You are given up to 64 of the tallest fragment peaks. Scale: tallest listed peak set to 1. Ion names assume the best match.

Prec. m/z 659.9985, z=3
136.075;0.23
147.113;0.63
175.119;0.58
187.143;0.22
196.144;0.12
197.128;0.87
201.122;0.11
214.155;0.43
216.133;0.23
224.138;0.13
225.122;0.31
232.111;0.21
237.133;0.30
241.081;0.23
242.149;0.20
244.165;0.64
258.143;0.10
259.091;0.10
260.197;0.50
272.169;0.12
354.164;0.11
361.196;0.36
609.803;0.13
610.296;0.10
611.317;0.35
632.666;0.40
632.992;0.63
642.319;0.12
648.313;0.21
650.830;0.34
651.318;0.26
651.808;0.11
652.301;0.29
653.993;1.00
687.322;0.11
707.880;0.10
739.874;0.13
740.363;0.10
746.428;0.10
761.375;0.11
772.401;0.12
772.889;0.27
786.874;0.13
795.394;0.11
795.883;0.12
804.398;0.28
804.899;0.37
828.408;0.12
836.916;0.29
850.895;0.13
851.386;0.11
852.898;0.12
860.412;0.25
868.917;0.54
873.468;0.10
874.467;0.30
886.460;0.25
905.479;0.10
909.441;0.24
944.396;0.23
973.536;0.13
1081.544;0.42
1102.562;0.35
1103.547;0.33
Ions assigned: y1 147.113 | a2 214.155 | b2-18 224.138 | b2-17 225.122 | b2 242.149 | y2 260.197 | b3-17 354.164 | precursor-18^3 653.993 | y12-64^2 707.880 | y12^2 739.874 | y6 746.428 | y13-64^2 772.401 | b13-17^2 786.874 | y13-18^2 795.394 | y13-17^2 795.883 | y13^2 804.398 | y13^2 M+1 804.899 | y14-64^2 836.916 | b14-18^2 850.895 | b14-17^2 851.386 | y14-17^2 860.412 | y14^2 868.917
Candidate: QLEEEQAM[Oxidation]KETQKEIK
Probability: 90%
PTMs: oxidation on M8 | Elemental formula: C82H140N22O32S | Bonds covered: 6 of 15 | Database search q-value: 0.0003 | Measured neutral mass: 1976.974 Da | Order not shown by the fragments: Q1-L2, E5-E10, T11-E14

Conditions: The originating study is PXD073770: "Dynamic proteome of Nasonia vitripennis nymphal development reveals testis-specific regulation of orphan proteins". Origin (species): Nasonia vitripennis. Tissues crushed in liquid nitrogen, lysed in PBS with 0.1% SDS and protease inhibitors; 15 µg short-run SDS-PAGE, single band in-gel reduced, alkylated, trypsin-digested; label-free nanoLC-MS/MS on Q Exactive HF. The sample was digested using trypsin. These spectra were measured on Q Exactive HF.